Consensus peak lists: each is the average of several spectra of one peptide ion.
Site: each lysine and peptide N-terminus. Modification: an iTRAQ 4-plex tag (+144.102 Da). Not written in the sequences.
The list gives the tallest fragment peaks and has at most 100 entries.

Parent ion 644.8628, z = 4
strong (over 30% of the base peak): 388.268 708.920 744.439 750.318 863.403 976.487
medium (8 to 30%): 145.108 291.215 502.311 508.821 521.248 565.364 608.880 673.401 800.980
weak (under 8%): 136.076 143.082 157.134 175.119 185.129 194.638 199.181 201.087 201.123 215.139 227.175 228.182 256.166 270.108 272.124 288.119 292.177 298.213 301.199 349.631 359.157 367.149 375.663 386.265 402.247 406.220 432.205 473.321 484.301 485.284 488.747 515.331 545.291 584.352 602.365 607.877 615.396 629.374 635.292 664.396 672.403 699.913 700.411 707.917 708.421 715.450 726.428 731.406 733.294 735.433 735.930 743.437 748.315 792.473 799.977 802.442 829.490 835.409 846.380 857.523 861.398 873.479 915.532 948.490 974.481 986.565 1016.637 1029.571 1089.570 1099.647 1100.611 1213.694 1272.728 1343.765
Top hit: FNDNDLLLAAESLKELNPK [99%]
Mods: only the fixed ones
Explained intensity: 83%
Ions assigned:
143.082 AA internal
145.108 intact tag
157.134 LA-CO internal
185.129 LA internal
194.638 y2^2+
199.181 LL-CO internal
201.087 AE internal
201.123 SL internal
227.175 LL internal
256.166 LAA internal
270.108 AES-H2O internal
272.124 AAE internal
288.119 AES internal
291.215 y1
292.177 b1
298.213 LLA internal
359.157 AAES internal
388.268 y2
402.247 KE internal
406.220 b2
473.321 SLK internal
484.301 y3-H2O
485.284 y3-NH3
502.311 y3
508.821 y6^2+
515.331 LKE internal
521.248 b3
565.364 y7^2+
602.365 ESLK internal
608.880 y8^2+
615.396 y4
629.374 KELN internal
635.292 b4
664.396 y9-H2O^2+
673.401 y9^2+
699.913 y10-H2O^2+
700.411 y10-NH3^2+
708.920 y10^2+
726.428 y5-H2O
733.294 b5-NH3
735.433 y11-H2O^2+
735.930 y11-NH3^2+
744.439 y5
750.318 b5
792.473 y12-NH3^2+
800.980 y12^2+
835.409 a6
846.380 b6-NH3
857.523 y13^2+
863.403 b6
948.490 a7
976.487 b7
1016.637 y6
1089.570 b8

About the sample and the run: Material from Plasmodium falciparum was analysed. Fragmentation mode: HCD.